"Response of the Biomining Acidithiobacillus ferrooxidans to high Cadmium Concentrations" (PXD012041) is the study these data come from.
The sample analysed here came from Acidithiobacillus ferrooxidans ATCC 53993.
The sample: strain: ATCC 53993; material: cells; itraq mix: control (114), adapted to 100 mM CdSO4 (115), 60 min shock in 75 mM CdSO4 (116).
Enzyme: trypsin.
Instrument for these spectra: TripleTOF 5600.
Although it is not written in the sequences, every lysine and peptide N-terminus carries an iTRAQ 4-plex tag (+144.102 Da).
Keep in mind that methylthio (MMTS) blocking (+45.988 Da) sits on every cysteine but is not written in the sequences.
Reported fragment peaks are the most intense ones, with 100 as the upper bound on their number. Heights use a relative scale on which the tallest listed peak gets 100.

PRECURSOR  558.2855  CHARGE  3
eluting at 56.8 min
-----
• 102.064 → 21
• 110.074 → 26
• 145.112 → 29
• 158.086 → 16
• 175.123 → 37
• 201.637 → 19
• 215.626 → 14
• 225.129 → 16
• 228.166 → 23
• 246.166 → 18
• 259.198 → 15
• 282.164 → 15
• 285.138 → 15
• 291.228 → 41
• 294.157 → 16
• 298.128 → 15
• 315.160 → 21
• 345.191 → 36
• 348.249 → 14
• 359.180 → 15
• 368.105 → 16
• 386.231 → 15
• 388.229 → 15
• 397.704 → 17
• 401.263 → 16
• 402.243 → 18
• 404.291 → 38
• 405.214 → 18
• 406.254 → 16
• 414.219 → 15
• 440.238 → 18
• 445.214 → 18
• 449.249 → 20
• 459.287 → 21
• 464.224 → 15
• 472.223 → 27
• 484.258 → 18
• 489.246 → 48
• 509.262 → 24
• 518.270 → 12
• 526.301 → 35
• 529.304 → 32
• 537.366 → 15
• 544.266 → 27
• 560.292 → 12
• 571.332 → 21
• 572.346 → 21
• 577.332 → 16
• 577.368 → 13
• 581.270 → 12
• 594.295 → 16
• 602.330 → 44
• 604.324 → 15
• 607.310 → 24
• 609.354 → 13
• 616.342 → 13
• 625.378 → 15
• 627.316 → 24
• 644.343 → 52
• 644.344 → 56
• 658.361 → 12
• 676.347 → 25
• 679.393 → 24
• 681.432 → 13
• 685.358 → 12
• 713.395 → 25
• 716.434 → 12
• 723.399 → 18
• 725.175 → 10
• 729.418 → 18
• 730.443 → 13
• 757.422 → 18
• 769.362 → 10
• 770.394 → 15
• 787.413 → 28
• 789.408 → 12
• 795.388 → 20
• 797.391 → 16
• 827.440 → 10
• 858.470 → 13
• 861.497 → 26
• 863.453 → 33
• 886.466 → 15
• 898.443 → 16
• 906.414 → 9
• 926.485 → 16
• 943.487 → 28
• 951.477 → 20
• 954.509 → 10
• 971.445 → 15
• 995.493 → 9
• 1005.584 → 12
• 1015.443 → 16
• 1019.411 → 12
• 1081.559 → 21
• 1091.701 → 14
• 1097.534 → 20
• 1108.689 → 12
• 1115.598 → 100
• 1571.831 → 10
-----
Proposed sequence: REVDLEGQLNAER - 0.99
Modifications: only the fixed ones
Chemical formula: C66[13C]3H117N22[15N]O25
Theoretical neutral mass: 1671.8662 Da
Precursor mass error: -18.8 ppm
Explained intensity: 20%
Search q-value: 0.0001
Neutral mass: 1671.835 Da
Order taken from the database: R1-E2, V3-D4, N10-A11, E12-R13
Explained peaks: 644.344 b4; 489.246 y4; 602.330 y5; 943.487 b7; 787.413 y7; 472.223 y4-17; 676.347 b11-18^2+; 627.316 b4-17; 757.422 b5; 926.485 b7-17; 898.443 y8-18; 770.394 y7-17; 886.466 b6; 215.626 b2^2+; 858.470 a6; 685.358 b11^2+